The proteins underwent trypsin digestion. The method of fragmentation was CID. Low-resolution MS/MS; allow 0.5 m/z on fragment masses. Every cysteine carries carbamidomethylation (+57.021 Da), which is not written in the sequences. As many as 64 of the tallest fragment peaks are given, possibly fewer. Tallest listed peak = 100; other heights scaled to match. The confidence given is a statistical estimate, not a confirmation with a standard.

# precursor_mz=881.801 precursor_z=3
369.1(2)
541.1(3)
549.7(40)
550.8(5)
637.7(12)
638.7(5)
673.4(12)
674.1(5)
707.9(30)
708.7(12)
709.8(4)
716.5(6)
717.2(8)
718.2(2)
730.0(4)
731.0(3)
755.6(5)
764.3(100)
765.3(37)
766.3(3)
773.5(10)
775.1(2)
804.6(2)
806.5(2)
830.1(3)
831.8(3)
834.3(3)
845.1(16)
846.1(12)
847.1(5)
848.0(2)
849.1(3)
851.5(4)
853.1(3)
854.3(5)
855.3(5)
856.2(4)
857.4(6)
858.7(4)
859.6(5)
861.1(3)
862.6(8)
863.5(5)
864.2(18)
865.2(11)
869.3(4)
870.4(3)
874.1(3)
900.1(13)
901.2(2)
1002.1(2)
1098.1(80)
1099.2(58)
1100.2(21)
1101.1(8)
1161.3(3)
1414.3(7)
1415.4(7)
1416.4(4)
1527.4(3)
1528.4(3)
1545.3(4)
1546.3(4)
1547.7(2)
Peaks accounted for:
549.7 → y11++
637.7 → b12++
673.4 → b13++
717.2 → b14++
773.5 → b15++
900.1 → b18++
857.4 → b8-NH3
707.9 → b14-H2O++
764.3 → b15-H2O++
Matches: {"LLADQSFVSSIIASLPGVDPNDASVK": "fairly confident"}
Theoretical neutral mass: 2642.3803 Da; Matched intensity: 34%